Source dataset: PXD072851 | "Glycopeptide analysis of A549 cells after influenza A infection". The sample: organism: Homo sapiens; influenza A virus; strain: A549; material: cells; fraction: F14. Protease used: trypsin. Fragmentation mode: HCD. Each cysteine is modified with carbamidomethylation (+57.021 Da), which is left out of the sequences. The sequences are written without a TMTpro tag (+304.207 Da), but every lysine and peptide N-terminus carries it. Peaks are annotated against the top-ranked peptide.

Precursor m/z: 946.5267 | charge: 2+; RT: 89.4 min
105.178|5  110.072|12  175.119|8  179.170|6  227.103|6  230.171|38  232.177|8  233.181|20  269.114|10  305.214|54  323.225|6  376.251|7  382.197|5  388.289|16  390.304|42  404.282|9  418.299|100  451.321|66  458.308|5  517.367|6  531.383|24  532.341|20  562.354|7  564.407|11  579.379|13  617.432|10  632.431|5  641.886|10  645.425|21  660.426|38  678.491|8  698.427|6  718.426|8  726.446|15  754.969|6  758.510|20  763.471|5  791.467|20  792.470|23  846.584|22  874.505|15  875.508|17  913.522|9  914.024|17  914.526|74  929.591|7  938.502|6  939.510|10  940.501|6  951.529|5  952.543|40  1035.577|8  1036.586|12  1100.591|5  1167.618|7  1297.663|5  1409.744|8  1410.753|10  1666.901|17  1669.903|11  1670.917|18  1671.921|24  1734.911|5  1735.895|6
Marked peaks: y_1 +K (451.321) | y_2 +Q (579.379) | y_3 +F (726.446) | y_5 +PE (952.543) | b_1 +I (418.299) | b_2 +I (531.383) | b_3 +E (660.426) | b_4 +M (791.467) | b_5 +M(+15.99) (938.502) | y_2-NH3 (562.354) | y_6-CH4SO (1035.577) | b_5-CH4SO (874.505) | a_1 (390.304) | a_3 (632.431) | a_4 (763.471) | p-CH4SO++ (913.522) | intact tag (305.214) | b_4 13C (792.470) | b_5-CH4SO 13C (875.508) | p-CH4SO++ 13C (914.024) | p-CH4SO++ 13C2 (914.526) | b_5 13C (939.510) | y_6-CH4SO 13C (1036.586)
Hits:
1) IIEMM(+15.99)PEFQK picked at isotope +2 0.98
Molecular formula: C73[13C]14H142N14[15N]4O23S2
Calculated mass: 1889.0288 Da
Intensity explained: 58%
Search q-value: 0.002
From protein: Cytosolic 5'-nucleotidase 3A (NT5C3A, Q9H0P0)
Location: 48-57
Taxon: Homo sapiens
Order taken from the database: P6-E7